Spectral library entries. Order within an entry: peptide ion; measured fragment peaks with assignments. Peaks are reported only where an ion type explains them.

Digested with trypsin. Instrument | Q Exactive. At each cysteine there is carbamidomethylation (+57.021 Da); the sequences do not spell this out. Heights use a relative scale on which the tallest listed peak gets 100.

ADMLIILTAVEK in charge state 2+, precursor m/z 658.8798
104.051; 74 "imm(M)"
129.102; 9 "y1-H2O+"
147.113; 10 "y1+"
187.072; 13 "b2+"
199.181; 11 "int LI-CO"
217.137; 17 "int ML-CO"
227.176; 13 "int LI"
245.132; 13 "int ML"
247.075; 8 "int DM"
258.145; 14 "y2-H2O+"
272.161; 6 "int TAV"
276.156; 16 "y2+"
290.117; 8 "a3+"
300.102; 10 "b3-H2O+"
300.156; 13 "int AVE"
318.112; 79 "b3+"
358.215; 5 "int MLI"
360.159; 9 "int DML"
375.225; 20 "y3+"
385.245; 14 "int LTAV"
399.261; 12 "int ILTA"
403.201; 15 "a4+"
431.196; 31 "b4+"
446.262; 23 "y4+"
544.281; 12 "b5+"
547.310; 39 "y5+"
773.477; 100 "y7+"
886.562; 74 "y8+"
999.646; 21 "y9+"
Confidence: confident, 99%

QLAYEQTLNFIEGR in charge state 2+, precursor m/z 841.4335
101.071; 14 "a1+"
120.081; 20 "imm(F)"
136.076; 100 "imm(Y)"
175.119; 21 "y1+"
200.139; 17 "int LN-CO"
214.155; 52 "a2+"
224.140; 26 "b2-H2O+"
225.123; 13 "b2-NH3+"
228.134; 11 "int LN"
232.140; 33 "y2+"
242.150; 29 "b2+"
293.113; 10 "int YE"
295.176; 17 "b3-H2O+"
296.159; 18 "b3-NH3+"
313.187; 25 "b3+"
361.182; 17 "y3+"
474.266; 12 "y4+"
621.331; 12 "y5+"
735.376; 25 "y6+"
848.464; 19 "y7+"
949.508; 41 "y8+"
1060.534; 15 "y9-NH3+"
1077.573; 48 "y9+"
1206.616; 53 "y10+"
1369.674; 51 "y11+"
1440.714; 77 "y12+"
Confidence: confident, 99%

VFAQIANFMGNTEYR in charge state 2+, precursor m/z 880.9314
101.072; 13 "imm(Q)"
120.081; 41 "imm(F)"
136.076; 8 "imm(Y)"
175.119; 16 "y1+"
200.104; 29 "int AQ"
219.150; 48 "a2+"
247.145; 51 "b2+"
313.188; 10 "int AQI"
318.179; 6 "b3+"
338.183; 15 "y2+"
347.172; 14 "int FAQ"
739.328; 17 "y6+"
870.367; 12 "y7+"
1017.435; 20 "y8+"
1131.484; 31 "y9+"
1202.517; 100 "y10+"
1315.604; 14 "y11+"
Confidence: confident, 99%